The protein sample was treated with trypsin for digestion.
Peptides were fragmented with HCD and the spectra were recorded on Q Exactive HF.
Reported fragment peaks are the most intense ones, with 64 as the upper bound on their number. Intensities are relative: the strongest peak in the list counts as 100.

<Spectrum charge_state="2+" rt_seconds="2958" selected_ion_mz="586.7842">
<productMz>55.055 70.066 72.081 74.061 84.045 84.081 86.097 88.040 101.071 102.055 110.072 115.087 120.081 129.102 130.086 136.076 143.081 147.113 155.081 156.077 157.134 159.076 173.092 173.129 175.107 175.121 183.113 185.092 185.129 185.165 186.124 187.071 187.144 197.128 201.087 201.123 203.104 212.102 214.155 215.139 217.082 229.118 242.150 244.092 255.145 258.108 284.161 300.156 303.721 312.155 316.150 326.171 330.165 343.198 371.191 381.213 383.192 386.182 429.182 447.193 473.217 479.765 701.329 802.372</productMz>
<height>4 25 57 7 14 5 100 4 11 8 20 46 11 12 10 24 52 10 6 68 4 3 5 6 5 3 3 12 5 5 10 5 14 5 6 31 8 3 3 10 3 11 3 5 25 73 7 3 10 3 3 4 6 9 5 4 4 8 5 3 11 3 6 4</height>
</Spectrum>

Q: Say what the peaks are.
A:
156.077  y1
255.145  y2
386.182  y3
473.217  y4
701.329  y6
802.372  y7
143.081  b2
258.108  b3
371.191  b4
115.087  a2
343.198  a4
159.076  int(AD-CO)
173.129  int(LS-CO)
183.113  int(LS-H2O)
187.071  int(AD)
187.144  int(LT-CO)
197.128  int(LT-H2O)
201.123  int(LS)
215.139  int(LT)
217.082  int(TD)
229.118  int(DL)
300.156  int(ADL)
312.155  int(DLT-H2O)
316.150  int(DLS)
330.165  int(DLT)
447.193  int(DLSM)
72.081  V immonium
74.061  T immonium
86.097  L/I immonium
88.040  D immonium
110.072  H immonium

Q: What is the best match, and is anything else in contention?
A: AADLTDLSMVH 99%

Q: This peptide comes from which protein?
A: Alpha-acetolactate decarboxylase (R53137_KAKDMLNK_00381, A0ABN9YLV9), residues 219 to 229; it is shared, with other genes numbering 1.